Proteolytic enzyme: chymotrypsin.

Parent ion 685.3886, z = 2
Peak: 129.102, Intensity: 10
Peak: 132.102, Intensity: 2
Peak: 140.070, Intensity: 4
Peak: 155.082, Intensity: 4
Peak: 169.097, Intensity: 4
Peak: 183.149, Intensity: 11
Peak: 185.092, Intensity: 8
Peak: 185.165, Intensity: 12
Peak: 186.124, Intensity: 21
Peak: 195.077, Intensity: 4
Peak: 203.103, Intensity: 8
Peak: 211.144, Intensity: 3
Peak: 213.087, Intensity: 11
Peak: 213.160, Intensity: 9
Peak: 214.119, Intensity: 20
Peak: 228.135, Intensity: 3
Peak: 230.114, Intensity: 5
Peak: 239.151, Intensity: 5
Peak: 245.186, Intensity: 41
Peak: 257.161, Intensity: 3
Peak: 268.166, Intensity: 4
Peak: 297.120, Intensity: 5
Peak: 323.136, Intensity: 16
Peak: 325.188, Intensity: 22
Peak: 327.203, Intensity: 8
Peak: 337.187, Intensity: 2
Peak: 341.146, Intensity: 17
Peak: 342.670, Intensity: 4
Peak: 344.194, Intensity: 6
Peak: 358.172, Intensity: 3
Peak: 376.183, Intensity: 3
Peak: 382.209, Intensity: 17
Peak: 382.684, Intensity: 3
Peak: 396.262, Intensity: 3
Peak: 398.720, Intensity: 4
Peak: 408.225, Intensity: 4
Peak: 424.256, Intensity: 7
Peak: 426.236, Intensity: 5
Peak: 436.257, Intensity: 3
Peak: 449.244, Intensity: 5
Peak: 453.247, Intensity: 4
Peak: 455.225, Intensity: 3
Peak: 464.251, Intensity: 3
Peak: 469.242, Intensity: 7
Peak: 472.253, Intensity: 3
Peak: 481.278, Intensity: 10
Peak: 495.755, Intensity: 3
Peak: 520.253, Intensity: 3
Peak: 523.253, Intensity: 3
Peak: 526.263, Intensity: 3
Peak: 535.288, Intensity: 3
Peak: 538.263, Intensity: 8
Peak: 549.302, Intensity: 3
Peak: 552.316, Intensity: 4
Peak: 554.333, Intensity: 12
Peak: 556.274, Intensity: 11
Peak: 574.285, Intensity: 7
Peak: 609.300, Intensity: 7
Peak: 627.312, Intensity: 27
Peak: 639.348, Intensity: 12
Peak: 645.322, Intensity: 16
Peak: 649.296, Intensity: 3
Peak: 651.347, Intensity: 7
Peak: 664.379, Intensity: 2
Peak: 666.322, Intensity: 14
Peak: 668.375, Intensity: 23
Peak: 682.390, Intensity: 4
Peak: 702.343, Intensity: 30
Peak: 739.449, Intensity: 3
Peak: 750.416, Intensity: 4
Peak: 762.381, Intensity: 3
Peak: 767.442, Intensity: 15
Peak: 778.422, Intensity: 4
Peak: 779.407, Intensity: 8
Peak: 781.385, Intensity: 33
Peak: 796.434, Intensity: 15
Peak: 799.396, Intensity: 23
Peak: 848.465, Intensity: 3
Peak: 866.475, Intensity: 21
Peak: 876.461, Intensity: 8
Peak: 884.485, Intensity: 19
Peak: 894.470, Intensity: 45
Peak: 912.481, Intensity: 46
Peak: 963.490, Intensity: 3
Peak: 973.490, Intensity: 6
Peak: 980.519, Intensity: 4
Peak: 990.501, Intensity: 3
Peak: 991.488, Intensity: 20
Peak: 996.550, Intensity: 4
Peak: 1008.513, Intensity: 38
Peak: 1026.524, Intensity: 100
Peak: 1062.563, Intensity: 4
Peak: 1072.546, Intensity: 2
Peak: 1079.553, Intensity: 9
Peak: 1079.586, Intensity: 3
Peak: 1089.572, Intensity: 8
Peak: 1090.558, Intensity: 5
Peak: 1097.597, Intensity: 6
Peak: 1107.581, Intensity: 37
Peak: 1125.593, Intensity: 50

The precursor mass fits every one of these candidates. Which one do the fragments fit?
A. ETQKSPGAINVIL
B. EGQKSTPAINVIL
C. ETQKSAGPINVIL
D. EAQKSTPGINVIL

Candidate C.

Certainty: confident
Peaks accounted for:
y1	132.10
internal-GP	155.08
internal-PI-CO	183.15
internal-VI-CO	185.17
internal-NV-CO	186.12
a2	203.10
internal-PI	211.14
b2-H2O	213.09
internal-VI	213.16
internal-NV	214.12
internal-IN	228.14
internal-TQ	230.11
y2	245.19
internal-QK	257.16
internal-GPI	268.17
internal-PIN	325.19
internal-INV	327.20
b3-H2O	341.15
b7-H2O 2+	342.67
internal-QKS	344.19
internal-GPIN	382.21
internal-PINV	424.26
b4-H2O	469.24
b5-H2O	556.27
b5	574.29
b6-H2O	627.31
b6	645.32
b7	702.34
b8-H2O	781.39
b8	799.40
a9	884.49
b9-H2O	894.47
b9	912.48
b10-H2O	1008.51
b10	1026.52
a11	1097.60
b11-H2O	1107.58
b11	1125.59